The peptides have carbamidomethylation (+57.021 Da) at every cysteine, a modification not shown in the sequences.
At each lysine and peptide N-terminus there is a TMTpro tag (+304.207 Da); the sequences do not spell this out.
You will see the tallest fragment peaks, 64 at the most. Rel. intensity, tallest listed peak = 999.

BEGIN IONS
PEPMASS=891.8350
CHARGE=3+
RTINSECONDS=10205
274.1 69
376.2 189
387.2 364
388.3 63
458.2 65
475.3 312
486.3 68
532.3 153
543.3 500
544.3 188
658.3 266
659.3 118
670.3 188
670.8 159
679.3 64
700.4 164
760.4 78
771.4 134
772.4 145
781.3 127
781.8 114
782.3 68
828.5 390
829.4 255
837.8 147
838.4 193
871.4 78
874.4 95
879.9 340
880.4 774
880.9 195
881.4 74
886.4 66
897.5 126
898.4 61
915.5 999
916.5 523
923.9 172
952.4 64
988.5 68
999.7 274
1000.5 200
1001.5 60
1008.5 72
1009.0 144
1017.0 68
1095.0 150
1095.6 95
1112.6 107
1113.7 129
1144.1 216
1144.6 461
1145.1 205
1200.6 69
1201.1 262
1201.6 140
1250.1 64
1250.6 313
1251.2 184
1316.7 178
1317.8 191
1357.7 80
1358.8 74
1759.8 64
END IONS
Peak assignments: y2 +VR at 274.1; y3 +L at 387.2; y4 +V at 486.3; y5 +G at 543.3; y6 +D at 658.3; y7 +I at 771.4; y8 +D at 886.4; y9 +L at 999.7; y10 +L at 1112.6; y12 +GF at 1316.7; y16++ at 880.4; y17++ +S at 923.9; b1 +A at 376.2; b2 +V at 475.3; b3 +G at 532.3; b5 +PA at 700.4; b6 +Q at 828.5; b7 +S at 915.5; b11 at 1357.7; b11++ at 679.3; b13++ +GF at 781.3; b14++ +L at 838.4; b17++ +LDI at 1009.0; b19++ +DG at 1095.0; b20++ +V at 1144.6; b21++ +L at 1201.1; b22++ +V at 1250.6; y10-NH3 at 1095.6; b7-H2O at 897.5; b11-H2O++ at 670.3; b13-H2O++ at 772.4; y3 iso1 at 388.3; y5 iso1 at 544.3; y6 iso1 at 659.3; b6 iso1 at 829.4; b7 iso1 at 916.5; y9 iso1 at 1000.5; b11 iso1 at 1358.8
Ranked matches:
* AVGPAQSPPTFGFLLDIDGVLVR 0.99
Error: -1.1 ppm | Explained intensity: 74% | Cleavages seen: 17 of 22 | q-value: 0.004 | Organism: Homo sapiens | Measured neutral mass: 2672.483 Da | Peptide ends: one end was not made by the enzyme | Order not fixed by the main ion series: P4-A5, P8-F11, G12-F13

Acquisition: Sample species: Homo sapiens. Sample conditions: strain: Ramos; material: cells; extract: streptavidin enrichment of probe-labelled proteins (protein-directed ABPP); method: TMT multiplex, MS3, Orbitrap; multiplexed conditions: DMSO or competitors FWG-1A, FWG-1B, FWG-2A, FWG-2B (50 µM, 3 h) followed by alkyne probes FWG-3A, FWG-3B, FWG-4A, FWG-4B (10 µM, 1 h); fraction: 09. Enzyme: trypsin. Fragmentation used: CID. MS2 resolution: low (0.5 m/z tolerance).